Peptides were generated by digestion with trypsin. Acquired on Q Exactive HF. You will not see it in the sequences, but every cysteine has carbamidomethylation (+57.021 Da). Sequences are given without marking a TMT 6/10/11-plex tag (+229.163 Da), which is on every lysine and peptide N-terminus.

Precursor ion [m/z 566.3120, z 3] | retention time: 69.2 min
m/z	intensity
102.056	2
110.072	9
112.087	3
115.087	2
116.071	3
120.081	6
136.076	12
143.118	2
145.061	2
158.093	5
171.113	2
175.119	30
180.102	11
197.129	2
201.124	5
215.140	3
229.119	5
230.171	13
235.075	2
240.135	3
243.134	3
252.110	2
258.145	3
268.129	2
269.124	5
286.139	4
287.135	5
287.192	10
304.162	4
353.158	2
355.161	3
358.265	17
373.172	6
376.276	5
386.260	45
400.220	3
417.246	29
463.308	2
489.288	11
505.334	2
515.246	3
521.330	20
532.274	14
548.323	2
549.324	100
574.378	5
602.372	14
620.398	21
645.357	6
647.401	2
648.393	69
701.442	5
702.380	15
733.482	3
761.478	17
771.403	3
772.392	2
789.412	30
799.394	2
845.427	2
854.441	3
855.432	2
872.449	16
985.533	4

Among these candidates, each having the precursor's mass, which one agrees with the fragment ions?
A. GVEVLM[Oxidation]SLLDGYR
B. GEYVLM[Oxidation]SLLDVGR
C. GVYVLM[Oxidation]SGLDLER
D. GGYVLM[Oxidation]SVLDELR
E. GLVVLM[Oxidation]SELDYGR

C

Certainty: 99%
Peak assignments: [(549.324, "b3"), (648.393, "b4"), (386.260, "b2"), (789.412, "y7"), (175.119, "y1"), (417.246, "y3"), (620.398, "a4"), (521.330, "a3"), (761.478, "b5"), (358.265, "a2"), (872.449, "y8-64"), (702.380, "y6"), (532.274, "y4"), (230.171, "intact tag"), (136.076, "imm. Y"), (287.192, "b1"), (373.172, "internal SGLD"), (645.357, "y5"), (229.119, "internal LD"), (201.124, "internal LD-28"), (158.093, "y1-17"), (287.135, "y2-17"), (985.533, "y9-64"), (304.162, "y2"), (286.139, "internal GLD"), (243.134, "internal LE"), (400.220, "y3-17"), (240.135, "internal SGL-18"), (515.246, "y4-17"), (112.087, "imm. R-17"), (733.482, "a5"), (215.140, "internal LE-28"), (771.403, "y7-18"), (258.145, "internal SGL"), (143.118, "internal GL-28"), (171.113, "internal GL"), (235.075, "internal M[Oxidation]S"), (102.056, "imm. E"), (145.061, "internal SG"), (772.392, "y7-17")]